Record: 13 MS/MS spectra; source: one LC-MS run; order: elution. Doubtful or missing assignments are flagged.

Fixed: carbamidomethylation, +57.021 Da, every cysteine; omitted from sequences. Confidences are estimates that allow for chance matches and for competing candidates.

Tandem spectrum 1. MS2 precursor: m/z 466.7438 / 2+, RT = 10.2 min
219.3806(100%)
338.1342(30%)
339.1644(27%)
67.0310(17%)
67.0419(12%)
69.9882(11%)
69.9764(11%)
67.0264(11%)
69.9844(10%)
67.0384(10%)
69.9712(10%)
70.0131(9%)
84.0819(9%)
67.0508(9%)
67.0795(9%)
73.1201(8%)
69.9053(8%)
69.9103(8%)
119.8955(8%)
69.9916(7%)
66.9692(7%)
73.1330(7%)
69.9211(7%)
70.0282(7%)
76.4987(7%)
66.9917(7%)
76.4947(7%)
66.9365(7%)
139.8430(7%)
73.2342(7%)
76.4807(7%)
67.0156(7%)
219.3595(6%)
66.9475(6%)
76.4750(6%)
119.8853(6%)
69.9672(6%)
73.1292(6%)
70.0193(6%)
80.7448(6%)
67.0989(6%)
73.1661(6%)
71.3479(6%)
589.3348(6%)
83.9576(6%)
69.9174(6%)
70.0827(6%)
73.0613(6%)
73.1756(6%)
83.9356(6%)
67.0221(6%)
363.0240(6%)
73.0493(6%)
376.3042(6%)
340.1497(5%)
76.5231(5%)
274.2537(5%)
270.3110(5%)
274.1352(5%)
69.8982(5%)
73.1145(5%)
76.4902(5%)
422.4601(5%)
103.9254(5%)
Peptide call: no reliable match
Neutral mass: 931.473 Da

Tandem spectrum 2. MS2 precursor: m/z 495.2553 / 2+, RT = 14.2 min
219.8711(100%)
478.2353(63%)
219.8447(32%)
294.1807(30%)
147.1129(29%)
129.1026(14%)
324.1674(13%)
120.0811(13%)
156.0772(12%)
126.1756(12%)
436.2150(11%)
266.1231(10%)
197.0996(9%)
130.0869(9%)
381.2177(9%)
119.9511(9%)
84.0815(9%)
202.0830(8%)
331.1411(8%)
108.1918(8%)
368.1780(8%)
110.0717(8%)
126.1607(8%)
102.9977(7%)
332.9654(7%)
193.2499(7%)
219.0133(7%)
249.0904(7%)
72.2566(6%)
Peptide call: SNIYFAFK
Reliability: uncertain
Neutral mass: 988.496 Da
Ion assignments:
- imm(K-NH3), 84.0815
- imm(F), 120.0811
- y1-H2O+, 129.1026
- y1-NH3+, 130.0869
- y1+, 147.1129
- b2+, 202.0830
- y2+, 294.1807
- b4+, 478.2353

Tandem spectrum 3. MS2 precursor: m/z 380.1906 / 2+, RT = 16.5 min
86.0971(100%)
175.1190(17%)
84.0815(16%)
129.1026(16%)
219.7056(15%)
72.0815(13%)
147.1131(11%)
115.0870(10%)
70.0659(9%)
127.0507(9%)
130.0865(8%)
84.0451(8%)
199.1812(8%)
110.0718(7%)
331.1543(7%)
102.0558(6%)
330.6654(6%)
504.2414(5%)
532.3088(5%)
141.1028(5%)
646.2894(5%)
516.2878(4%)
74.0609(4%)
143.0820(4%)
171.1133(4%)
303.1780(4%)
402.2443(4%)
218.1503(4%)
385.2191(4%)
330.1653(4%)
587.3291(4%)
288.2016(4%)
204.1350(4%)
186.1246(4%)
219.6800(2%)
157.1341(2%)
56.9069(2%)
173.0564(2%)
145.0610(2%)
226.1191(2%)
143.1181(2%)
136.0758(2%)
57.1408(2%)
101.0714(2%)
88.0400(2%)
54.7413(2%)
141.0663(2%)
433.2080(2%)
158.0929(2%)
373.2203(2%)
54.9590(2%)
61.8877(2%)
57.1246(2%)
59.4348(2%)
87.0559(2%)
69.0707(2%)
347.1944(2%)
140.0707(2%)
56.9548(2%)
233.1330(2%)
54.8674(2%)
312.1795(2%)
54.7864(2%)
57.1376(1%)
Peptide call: GDANNIR
Reliability: favoured
Neutral mass: 758.367 Da
Ion assignments:
- imm(L/I), 86.0971
- imm(N), 87.0559
- imm(D), 88.0400
- a2+, 145.0610
- y1-NH3+, 158.0929
- b2+, 173.0564
- y1+, 175.1190
- y2+, 288.2016
- y3-NH3+, 385.2191
- y3+, 402.2443
- y4+, 516.2878
- y5+, 587.3291

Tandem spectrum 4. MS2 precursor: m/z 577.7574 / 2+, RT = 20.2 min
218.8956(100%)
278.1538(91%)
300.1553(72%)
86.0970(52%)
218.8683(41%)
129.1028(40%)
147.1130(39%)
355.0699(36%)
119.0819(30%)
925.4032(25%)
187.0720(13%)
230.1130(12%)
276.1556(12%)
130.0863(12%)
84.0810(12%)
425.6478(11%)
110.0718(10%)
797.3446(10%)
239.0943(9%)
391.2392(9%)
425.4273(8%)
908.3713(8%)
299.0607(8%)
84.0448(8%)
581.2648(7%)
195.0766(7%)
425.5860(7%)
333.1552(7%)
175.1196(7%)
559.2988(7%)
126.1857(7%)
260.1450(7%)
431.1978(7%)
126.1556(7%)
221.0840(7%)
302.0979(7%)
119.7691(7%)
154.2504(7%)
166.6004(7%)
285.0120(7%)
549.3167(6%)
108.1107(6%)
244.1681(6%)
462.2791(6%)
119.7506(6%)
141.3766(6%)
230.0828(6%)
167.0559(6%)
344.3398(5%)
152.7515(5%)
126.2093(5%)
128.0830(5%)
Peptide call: TQQTDENYR
Reliability: uncertain
Neutral mass: 1153.500 Da
Ion assignments:
- imm(E-H2O), 84.0448
- y1+, 175.1196
- b2+, 230.1130
- y4+, 581.2648
- y6+, 797.3446
- y7-NH3+, 908.3713
- y7+, 925.4032

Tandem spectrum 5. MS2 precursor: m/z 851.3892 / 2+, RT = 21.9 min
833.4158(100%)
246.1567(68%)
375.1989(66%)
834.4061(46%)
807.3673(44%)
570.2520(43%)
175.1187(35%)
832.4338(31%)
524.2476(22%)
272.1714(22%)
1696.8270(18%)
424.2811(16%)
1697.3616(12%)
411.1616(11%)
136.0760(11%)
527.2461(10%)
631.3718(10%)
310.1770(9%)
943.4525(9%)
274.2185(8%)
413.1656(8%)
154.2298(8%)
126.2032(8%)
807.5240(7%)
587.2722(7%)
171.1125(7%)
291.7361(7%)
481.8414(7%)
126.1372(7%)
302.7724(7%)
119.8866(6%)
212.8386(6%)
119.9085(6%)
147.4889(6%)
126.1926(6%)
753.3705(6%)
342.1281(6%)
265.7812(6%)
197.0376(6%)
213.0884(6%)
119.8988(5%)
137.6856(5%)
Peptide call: no peptide assigned
Neutral mass: 1700.764 Da

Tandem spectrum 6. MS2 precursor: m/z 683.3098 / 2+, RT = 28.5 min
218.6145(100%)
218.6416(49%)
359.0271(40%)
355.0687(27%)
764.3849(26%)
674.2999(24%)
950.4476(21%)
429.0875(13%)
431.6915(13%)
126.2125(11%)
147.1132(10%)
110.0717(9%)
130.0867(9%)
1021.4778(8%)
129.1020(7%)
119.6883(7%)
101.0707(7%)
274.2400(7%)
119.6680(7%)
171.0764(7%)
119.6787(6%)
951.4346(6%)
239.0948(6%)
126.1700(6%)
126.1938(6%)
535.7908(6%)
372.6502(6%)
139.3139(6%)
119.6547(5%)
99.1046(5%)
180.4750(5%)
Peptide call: QSEAGESSGSDALK
Reliability: probable
PTMs: none
Theoretical neutral mass: 1364.6056 Da
Protein match: Nucleoprotein TPR (Mgtor, A1Z8P9)
Neutral mass: 1364.605 Da
Ion assignments:
- a1+, 101.0707
- y1-H2O+, 129.1020
- y1-NH3+, 130.0867
- y1+, 147.1132
- prec-H2O++, 674.2999
- y8+, 764.3849
- y10+, 950.4476
- y11+, 1021.4778

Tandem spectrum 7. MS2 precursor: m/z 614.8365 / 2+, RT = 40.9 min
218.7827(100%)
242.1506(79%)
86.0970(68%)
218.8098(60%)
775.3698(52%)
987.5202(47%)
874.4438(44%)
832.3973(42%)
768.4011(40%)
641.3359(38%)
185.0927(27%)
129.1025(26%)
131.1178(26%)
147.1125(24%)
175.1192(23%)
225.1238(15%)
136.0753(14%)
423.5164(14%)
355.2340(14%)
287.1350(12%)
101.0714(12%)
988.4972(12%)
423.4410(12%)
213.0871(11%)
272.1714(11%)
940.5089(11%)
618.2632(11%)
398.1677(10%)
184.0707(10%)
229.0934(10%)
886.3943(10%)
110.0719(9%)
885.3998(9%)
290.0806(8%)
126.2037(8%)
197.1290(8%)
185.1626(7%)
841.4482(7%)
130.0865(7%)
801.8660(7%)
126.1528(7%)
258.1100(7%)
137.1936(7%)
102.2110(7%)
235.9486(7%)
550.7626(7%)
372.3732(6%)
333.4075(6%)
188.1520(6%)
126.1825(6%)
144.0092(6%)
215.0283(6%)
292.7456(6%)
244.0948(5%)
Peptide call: LQIVGQTDAQR
Reliability: favoured
Neutral mass: 1227.658 Da
Ion assignments:
- imm(L/I), 86.0970
- imm(Q), 101.0714
- y1+, 175.1192
- b2-NH3+, 225.1238
- b2+, 242.1506
- y5-NH3++, 287.1350
- b3+, 355.2340
- y7+, 775.3698
- y8+, 874.4438
- y9+, 987.5202

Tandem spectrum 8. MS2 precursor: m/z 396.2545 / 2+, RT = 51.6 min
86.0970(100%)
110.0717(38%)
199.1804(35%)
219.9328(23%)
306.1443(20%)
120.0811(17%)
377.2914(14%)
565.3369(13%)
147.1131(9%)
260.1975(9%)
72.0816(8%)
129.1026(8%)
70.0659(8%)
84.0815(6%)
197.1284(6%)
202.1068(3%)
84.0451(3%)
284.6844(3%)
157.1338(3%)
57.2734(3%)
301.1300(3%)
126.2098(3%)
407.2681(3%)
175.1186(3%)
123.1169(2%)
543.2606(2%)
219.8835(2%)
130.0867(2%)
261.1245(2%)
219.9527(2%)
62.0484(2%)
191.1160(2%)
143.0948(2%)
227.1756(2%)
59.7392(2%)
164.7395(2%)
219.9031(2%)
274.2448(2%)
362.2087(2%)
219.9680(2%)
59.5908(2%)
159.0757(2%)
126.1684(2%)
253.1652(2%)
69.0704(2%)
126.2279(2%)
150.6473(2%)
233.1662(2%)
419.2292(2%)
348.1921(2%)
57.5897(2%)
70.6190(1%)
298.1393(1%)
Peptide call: LISAFIK
Reliability: uncertain
Neutral mass: 790.494 Da
Ion assignments:
- imm(K-NH3), 84.0815
- imm(L/I), 86.0970
- imm(F), 120.0811
- y1-H2O+, 129.1026
- y1-NH3+, 130.0867
- y1+, 147.1131
- internal SA, 159.0757
- a2+, 199.1804
- b2+, 227.1756
- y2+, 260.1975
- internal SAF, 306.1443
- y3+, 407.2681
- internal ISAF, 419.2292
- y5+, 565.3369

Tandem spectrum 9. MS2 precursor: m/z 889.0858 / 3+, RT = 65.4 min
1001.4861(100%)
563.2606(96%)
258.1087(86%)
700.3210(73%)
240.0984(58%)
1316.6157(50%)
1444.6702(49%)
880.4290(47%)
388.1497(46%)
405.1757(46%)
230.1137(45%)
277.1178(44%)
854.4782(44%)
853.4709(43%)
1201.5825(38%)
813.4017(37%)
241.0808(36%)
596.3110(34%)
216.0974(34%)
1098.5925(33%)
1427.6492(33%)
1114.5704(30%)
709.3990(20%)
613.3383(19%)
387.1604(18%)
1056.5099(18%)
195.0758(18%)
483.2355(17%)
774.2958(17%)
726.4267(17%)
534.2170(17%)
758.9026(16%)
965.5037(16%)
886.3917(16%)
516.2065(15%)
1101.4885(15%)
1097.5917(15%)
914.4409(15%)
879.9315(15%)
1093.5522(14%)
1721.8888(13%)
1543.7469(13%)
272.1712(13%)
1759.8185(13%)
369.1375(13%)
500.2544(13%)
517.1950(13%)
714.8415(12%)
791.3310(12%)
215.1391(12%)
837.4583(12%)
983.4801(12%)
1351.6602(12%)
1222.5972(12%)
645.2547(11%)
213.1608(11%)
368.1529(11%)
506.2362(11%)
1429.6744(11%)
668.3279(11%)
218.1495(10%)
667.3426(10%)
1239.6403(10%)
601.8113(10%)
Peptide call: unassigned
Neutral mass: 2664.236 Da

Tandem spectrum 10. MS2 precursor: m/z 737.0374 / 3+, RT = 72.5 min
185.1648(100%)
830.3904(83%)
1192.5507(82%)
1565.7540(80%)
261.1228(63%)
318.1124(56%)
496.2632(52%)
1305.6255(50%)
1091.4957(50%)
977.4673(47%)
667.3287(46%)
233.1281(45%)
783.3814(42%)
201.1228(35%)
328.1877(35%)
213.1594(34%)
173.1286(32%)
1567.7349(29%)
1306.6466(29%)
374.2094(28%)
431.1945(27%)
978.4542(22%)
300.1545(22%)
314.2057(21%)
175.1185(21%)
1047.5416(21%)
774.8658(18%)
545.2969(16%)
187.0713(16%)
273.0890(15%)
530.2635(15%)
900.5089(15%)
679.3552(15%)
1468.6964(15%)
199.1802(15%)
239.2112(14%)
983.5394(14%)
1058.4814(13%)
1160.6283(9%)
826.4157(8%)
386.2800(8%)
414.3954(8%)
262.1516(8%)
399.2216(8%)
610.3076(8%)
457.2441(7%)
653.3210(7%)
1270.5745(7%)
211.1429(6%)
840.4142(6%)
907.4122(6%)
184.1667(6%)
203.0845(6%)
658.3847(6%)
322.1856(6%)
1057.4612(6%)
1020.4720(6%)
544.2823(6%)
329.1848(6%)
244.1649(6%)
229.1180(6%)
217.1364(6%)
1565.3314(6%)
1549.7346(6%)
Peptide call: no confident match
Neutral mass: 2208.090 Da

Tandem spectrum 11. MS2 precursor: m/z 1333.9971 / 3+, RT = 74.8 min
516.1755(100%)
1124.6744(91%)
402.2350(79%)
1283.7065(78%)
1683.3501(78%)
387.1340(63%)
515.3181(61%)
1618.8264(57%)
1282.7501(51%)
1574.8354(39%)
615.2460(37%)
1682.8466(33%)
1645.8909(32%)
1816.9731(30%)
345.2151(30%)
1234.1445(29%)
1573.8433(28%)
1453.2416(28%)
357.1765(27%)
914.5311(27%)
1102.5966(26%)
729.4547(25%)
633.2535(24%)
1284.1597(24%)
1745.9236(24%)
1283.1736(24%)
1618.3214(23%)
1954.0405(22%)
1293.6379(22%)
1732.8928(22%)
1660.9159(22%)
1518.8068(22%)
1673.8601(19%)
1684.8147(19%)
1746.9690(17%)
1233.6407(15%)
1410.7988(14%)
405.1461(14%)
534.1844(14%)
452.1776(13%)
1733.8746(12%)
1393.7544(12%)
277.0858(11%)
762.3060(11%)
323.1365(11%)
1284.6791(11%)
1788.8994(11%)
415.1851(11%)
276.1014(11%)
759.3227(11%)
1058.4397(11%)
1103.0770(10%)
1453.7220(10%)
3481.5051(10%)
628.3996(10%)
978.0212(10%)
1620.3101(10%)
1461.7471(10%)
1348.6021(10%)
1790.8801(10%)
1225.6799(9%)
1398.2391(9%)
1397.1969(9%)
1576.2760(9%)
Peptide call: unidentified
Neutral mass: 3998.969 Da

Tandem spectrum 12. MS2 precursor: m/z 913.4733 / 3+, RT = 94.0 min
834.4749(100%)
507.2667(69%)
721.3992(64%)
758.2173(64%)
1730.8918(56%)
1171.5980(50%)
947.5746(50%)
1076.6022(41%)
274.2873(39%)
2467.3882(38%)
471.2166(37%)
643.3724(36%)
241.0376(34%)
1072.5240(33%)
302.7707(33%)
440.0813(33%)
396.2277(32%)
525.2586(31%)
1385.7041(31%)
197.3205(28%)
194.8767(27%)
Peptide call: no reliable match
Neutral mass: 2737.398 Da

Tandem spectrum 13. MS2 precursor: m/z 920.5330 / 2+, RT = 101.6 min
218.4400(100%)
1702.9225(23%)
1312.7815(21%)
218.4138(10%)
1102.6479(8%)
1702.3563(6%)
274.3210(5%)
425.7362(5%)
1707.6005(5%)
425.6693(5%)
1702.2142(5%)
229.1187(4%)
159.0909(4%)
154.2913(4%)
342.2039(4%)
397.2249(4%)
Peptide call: DLIWPIPFAAVVMLVR
Reliability: probable
PTMs: none
Theoretical neutral mass: 1839.0481 Da
Protein match: LD18904p (schlank, Q9W423)
Neutral mass: 1839.051 Da
Ion assignments:
- imm(W), 159.0909
- b2+, 229.1187
- b3+, 342.2039
- y10+, 1102.6479
- y12+, 1312.7815

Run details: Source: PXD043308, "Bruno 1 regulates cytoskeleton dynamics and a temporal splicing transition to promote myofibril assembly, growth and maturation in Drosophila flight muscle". Source organism: Drosophila melanogaster. Experimental condition: material: flight muscle. The peptides result from digestion with trypsin. Spectra from Q Exactive HF, fragmentation method HCD.